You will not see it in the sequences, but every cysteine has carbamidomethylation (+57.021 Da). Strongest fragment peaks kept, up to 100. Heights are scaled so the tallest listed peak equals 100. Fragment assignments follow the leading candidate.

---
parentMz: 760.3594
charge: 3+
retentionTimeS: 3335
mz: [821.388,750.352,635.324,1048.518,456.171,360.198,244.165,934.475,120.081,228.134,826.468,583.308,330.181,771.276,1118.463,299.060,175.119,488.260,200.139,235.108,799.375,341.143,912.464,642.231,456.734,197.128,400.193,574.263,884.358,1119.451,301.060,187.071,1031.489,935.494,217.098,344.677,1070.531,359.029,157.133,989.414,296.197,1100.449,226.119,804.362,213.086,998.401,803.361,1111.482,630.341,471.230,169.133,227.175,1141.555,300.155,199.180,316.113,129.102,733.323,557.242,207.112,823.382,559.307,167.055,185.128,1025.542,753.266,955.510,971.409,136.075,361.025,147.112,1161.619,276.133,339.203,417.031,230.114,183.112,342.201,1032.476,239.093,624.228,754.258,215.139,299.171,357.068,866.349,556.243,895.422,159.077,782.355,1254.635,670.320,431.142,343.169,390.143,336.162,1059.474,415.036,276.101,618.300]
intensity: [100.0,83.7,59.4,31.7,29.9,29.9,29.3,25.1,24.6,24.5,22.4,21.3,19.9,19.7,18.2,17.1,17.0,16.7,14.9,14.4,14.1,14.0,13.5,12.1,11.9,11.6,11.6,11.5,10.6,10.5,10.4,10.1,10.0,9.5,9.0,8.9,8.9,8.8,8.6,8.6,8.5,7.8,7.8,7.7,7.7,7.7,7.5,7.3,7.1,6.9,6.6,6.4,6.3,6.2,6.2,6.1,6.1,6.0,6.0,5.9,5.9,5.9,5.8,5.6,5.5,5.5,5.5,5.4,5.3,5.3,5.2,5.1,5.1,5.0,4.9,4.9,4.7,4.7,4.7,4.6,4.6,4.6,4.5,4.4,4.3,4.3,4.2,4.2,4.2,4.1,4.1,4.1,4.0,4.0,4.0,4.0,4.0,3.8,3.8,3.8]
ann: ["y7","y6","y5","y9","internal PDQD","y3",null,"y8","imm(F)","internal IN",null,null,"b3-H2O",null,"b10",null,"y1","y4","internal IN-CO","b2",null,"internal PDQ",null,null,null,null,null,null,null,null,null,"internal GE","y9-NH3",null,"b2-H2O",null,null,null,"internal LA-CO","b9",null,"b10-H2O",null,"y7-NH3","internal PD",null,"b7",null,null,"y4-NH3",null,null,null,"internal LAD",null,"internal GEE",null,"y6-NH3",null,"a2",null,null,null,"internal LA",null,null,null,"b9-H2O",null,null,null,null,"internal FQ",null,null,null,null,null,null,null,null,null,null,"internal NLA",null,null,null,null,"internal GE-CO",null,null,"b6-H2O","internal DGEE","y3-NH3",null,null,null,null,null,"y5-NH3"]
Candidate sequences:
1. FSLPDQDGEEINLADFQGQR: 0.99
Modified residues: none
Monoisotopic mass: 2278.0502 Da
Intensity explained: 58%
Cleavages seen: 12 of 19

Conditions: Protease: trypsin. Data were collected with HCD fragmentation on Q Exactive.